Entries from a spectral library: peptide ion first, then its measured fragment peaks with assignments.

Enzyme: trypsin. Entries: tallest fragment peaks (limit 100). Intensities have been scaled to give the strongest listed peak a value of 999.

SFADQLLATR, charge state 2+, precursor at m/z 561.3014
m/z:120.081; y:393; assignment:imm F | m/z:127.087; y:81 | m/z:129.102; y:50 | m/z:130.050; y:38 | m/z:130.065; y:65 | m/z:136.076; y:180 | m/z:141.066; y:29 | m/z:141.102; y:27 |
m/z:144.080; y:24 | m/z:147.113; y:29 | m/z:155.081; y:54 | m/z:157.134; y:169; assignment:internal LA-CO | m/z:158.093; y:45; assignment:y1-NH3 | m/z:159.077; y:27; assignment:internal AD-CO | m/z:159.092; y:47 | m/z:162.091; y:81 |
m/z:169.097; y:29 | m/z:171.113; y:58 | m/z:173.129; y:33 | m/z:175.119; y:225; assignment:y1 | m/z:183.149; y:75 | m/z:185.129; y:54; assignment:internal LA | m/z:185.165; y:96 | m/z:186.087; y:25 |
m/z:187.072; y:47; assignment:internal AD | m/z:187.107; y:50 | m/z:197.129; y:38 | m/z:200.139; y:32 | m/z:201.124; y:25 | m/z:207.113; y:999; assignment:a2 | m/z:211.144; y:22 | m/z:213.160; y:38 |
m/z:215.103; y:27 | m/z:215.139; y:74 | m/z:218.150; y:24 | m/z:228.134; y:45 | m/z:233.167; y:40 | m/z:235.107; y:280; assignment:b2 | m/z:242.150; y:28; assignment:internal QL | m/z:243.134; y:132 |
m/z:244.092; y:61; assignment:internal DQ | m/z:251.067; y:40 | m/z:252.109; y:75 | m/z:255.145; y:25 | m/z:259.140; y:39; assignment:y2-NH3 | m/z:272.172; y:144 | m/z:276.166; y:63; assignment:y2 | m/z:299.172; y:31 |
m/z:306.149; y:36; assignment:b3 | m/z:310.116; y:55 | m/z:315.129; y:51; assignment:internal ADQ | m/z:318.677; y:42 | m/z:324.130; y:41 | m/z:330.179; y:28; assignment:y3-NH3 | m/z:343.162; y:22 | m/z:347.205; y:133; assignment:y3 |
m/z:357.176; y:33; assignment:internal DQL | m/z:365.192; y:29 | m/z:390.186; y:45 | m/z:409.229; y:97 | m/z:417.214; y:25 | m/z:428.213; y:27; assignment:internal ADQL | m/z:437.216; y:72 | m/z:438.167; y:51 |
m/z:460.288; y:180; assignment:y4 | m/z:480.221; y:94 | m/z:484.746; y:23 | m/z:506.236; y:36 | m/z:523.266; y:44 | m/z:534.230; y:33 | m/z:541.294; y:28 | m/z:545.342; y:37 |
m/z:546.289; y:30 | m/z:551.256; y:133 | m/z:573.373; y:143; assignment:y5 | m/z:579.291; y:26 | m/z:613.814; y:25 | m/z:636.346; y:48 | m/z:659.376; y:42 | m/z:664.344; y:75 |
m/z:666.281; y:117 | m/z:684.406; y:60; assignment:y6-NH3 | m/z:701.431; y:210; assignment:y6 | m/z:708.408; y:73 | m/z:761.358; y:27 | m/z:762.338; y:39 | m/z:765.351; y:99 | m/z:774.400; y:41 |
m/z:779.368; y:311 | m/z:816.457; y:187; assignment:y7 | m/z:833.415; y:22 | m/z:850.441; y:49 | m/z:860.429; y:26 | m/z:861.419; y:38 | m/z:878.433; y:156 | m/z:887.494; y:370; assignment:y8 |
m/z:890.401; y:29 | m/z:908.410; y:36 | m/z:935.533; y:125 | m/z:968.480; y:38
Est. probability: 0.99

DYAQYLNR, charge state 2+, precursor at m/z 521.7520
m/z:120.081; y:213 | m/z:126.055; y:29 | m/z:127.087; y:54 | m/z:129.102; y:68 | m/z:136.076; y:314; assignment:imm Y | m/z:149.045; y:289 | m/z:150.045; y:52 | m/z:151.041; y:60 |
m/z:157.132; y:33 | m/z:157.790; y:26 | m/z:158.092; y:57; assignment:y1-NH3 | m/z:167.056; y:546 | m/z:168.056; y:113 | m/z:169.052; y:110 | m/z:169.133; y:182 | m/z:173.054; y:24 |
m/z:173.128; y:32 | m/z:175.119; y:247; assignment:y1 | m/z:183.113; y:33 | m/z:183.149; y:73 | m/z:185.165; y:43 | m/z:187.143; y:46 | m/z:191.082; y:40 | m/z:195.113; y:32 |
m/z:200.103; y:69 | m/z:221.085; y:62 | m/z:223.064; y:131 | m/z:225.043; y:117 | m/z:225.063; y:40 | m/z:226.043; y:30 | m/z:233.093; y:43 | m/z:233.132; y:294 |
m/z:235.109; y:43 | m/z:239.095; y:158 | m/z:241.092; y:47 | m/z:244.093; y:34 | m/z:246.596; y:31 | m/z:251.067; y:48 | m/z:251.074; y:48 | m/z:251.103; y:572; assignment:a2 |
m/z:254.150; y:63 | m/z:261.127; y:70 | m/z:263.104; y:58 | m/z:268.166; y:43 | m/z:271.177; y:31 | m/z:272.134; y:56; assignment:y2-NH3 | m/z:279.097; y:155; assignment:b2 | m/z:281.052; y:106 |
m/z:281.892; y:29 | m/z:282.052; y:67 | m/z:283.050; y:118 | m/z:285.189; y:39 | m/z:288.204; y:31 | m/z:289.163; y:32; assignment:y2 | m/z:299.062; y:962 | m/z:301.059; y:999 |
m/z:318.148; y:34 | m/z:320.125; y:81 | m/z:327.883; y:35 | m/z:344.975; y:147 | m/z:345.157; y:45 | m/z:345.976; y:151 | m/z:346.975; y:338 | m/z:355.069; y:35 |
m/z:359.027; y:98 | m/z:361.027; y:113 | m/z:402.246; y:41; assignment:y3 | m/z:417.035; y:213 | m/z:426.853; y:34 | m/z:443.854; y:261 | m/z:444.863; y:34 | m/z:452.747; y:110 |
m/z:474.300; y:40 | m/z:544.321; y:62 | m/z:561.336; y:56 | m/z:565.311; y:165; assignment:y4 | m/z:596.201; y:35 | m/z:621.269; y:36 | m/z:672.332; y:28 | m/z:676.347; y:76; assignment:y5-NH3 |
m/z:693.369; y:127; assignment:y5 | m/z:724.404; y:42 | m/z:732.363; y:159 | m/z:764.400; y:237; assignment:y6 | m/z:781.422; y:272 | m/z:904.494; y:66
Est. probability: 0.99

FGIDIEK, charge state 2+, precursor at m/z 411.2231
m/z:120.081; y:999; assignment:imm F | m/z:126.103; y:15 | m/z:129.102; y:57; assignment:y1-H2O | m/z:130.086; y:44; assignment:y1-NH3 | m/z:131.070; y:16 | m/z:132.081; y:11 | m/z:133.086; y:38 | m/z:136.076; y:15 |
m/z:143.118; y:31; assignment:internal GI-CO | m/z:147.113; y:73; assignment:y1 | m/z:155.070; y:13 | m/z:161.002; y:85 | m/z:162.998; y:36 | m/z:171.113; y:34; assignment:internal GI | m/z:175.119; y:24 | m/z:176.989; y:24 |
m/z:177.101; y:61; assignment:a2 | m/z:187.144; y:11 | m/z:195.122; y:17 | m/z:199.181; y:16 | m/z:201.123; y:70; assignment:internal ID-CO | m/z:205.097; y:61; assignment:b2 | m/z:215.138; y:15; assignment:internal IE-CO | m/z:221.005; y:26 |
m/z:223.001; y:69 | m/z:229.118; y:55; assignment:internal ID | m/z:239.187; y:15 | m/z:240.134; y:25 | m/z:243.135; y:17; assignment:internal IE | m/z:251.067; y:42 | m/z:254.872; y:12 | m/z:258.144; y:103; assignment:y2-H2O |
m/z:270.887; y:11 | m/z:272.882; y:40 | m/z:272.937; y:12 | m/z:276.155; y:106; assignment:y2 | m/z:286.139; y:138; assignment:internal GID | m/z:315.995; y:12 | m/z:316.988; y:37 | m/z:358.161; y:18; assignment:internal DIE |
m/z:369.287; y:10 | m/z:371.229; y:31; assignment:y3-H2O | m/z:389.239; y:63; assignment:y3 | m/z:399.223; y:24; assignment:internal GIDI | m/z:415.180; y:27 | m/z:433.209; y:12; assignment:b4 | m/z:504.266; y:89; assignment:y4 | m/z:516.311; y:16 |
m/z:528.265; y:12 | m/z:617.349; y:40; assignment:y5 | m/z:674.371; y:160; assignment:y6
Est. probability: 0.99

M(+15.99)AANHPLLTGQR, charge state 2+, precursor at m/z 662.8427
m/z:120.081; y:18 | m/z:127.087; y:48 | m/z:129.102; y:28 | m/z:136.075; y:23 | m/z:138.066; y:41 | m/z:155.081; y:53; assignment:b2-CH4SO | m/z:155.117; y:15 | m/z:158.092; y:27; assignment:y1-NH3 |
m/z:159.076; y:15 | m/z:166.061; y:17 | m/z:175.119; y:162; assignment:y1 | m/z:178.134; y:50 | m/z:182.081; y:23 | m/z:186.088; y:24 | m/z:191.085; y:85; assignment:a2 | m/z:198.088; y:13 |
m/z:206.129; y:23 | m/z:211.144; y:22 | m/z:219.080; y:142; assignment:b2 | m/z:219.117; y:19 | m/z:223.155; y:561 | m/z:224.115; y:43 | m/z:226.119; y:42; assignment:b3-CH4SO | m/z:230.114; y:17 |
m/z:235.083; y:20 | m/z:235.120; y:24 | m/z:242.149; y:14 | m/z:246.156; y:59 | m/z:251.150; y:816 | m/z:252.111; y:43 | m/z:254.150; y:32 | m/z:265.118; y:23 |
m/z:271.176; y:15 | m/z:283.128; y:15 | m/z:290.117; y:54; assignment:b3 | m/z:304.177; y:243 | m/z:322.143; y:19 | m/z:322.188; y:105 | m/z:323.146; y:39; assignment:internal ANH | m/z:326.147; y:13 |
m/z:340.159; y:35; assignment:b4-CH4SO | m/z:343.200; y:19 | m/z:359.138; y:16 | m/z:360.199; y:48; assignment:y3 | m/z:366.186; y:15 | m/z:376.166; y:21; assignment:a4 | m/z:376.966; y:16 | m/z:379.209; y:41 |
m/z:392.737; y:37; assignment:y7^2 | m/z:393.179; y:16 | m/z:394.182; y:38; assignment:internal AANH | m/z:404.161; y:54; assignment:b4 | m/z:405.230; y:17 | m/z:405.967; y:14 | m/z:432.198; y:55 | m/z:433.230; y:35 |
m/z:444.220; y:28; assignment:y4-NH3 | m/z:449.226; y:112 | m/z:452.262; y:57; assignment:y8-H2O^2 | m/z:458.233; y:20 | m/z:460.195; y:24 | m/z:461.248; y:113; assignment:y4 | m/z:461.767; y:35 | m/z:472.784; y:20 |
m/z:477.221; y:107; assignment:b5-CH4SO | m/z:480.257; y:49 | m/z:488.965; y:15 | m/z:496.196; y:28 | m/z:501.262; y:24 | m/z:506.259; y:20 | m/z:513.221; y:91; assignment:a5 | m/z:518.287; y:33; assignment:y9^2 |
m/z:522.317; y:14 | m/z:524.271; y:18 | m/z:541.217; y:88; assignment:b5 | m/z:545.292; y:23; assignment:y10-NH3^2 | m/z:546.342; y:15 | m/z:553.807; y:47; assignment:y10^2 | m/z:574.330; y:76; assignment:y5 | m/z:580.813; y:15; assignment:y11-NH3^2 |
m/z:589.329; y:39; assignment:y11^2 | m/z:594.303; y:14 | m/z:597.307; y:14 | m/z:598.365; y:16 | m/z:607.810; y:52 | m/z:617.333; y:50 | m/z:618.361; y:16 | m/z:620.799; y:43 |
m/z:621.838; y:18 | m/z:622.332; y:122 | m/z:630.843; y:162; assignment:precursor-CH4SO^2 | m/z:643.316; y:63 | m/z:654.327; y:47; assignment:precursor-NH3^2 | m/z:687.418; y:62; assignment:y6 | m/z:766.454; y:18; assignment:y7-H2O | m/z:767.448; y:47; assignment:y7-NH3 |
m/z:784.467; y:999; assignment:y7 | m/z:921.526; y:109; assignment:y8 | m/z:1035.567; y:89; assignment:y9 | m/z:1106.602; y:53; assignment:y10
Est. probability: 0.99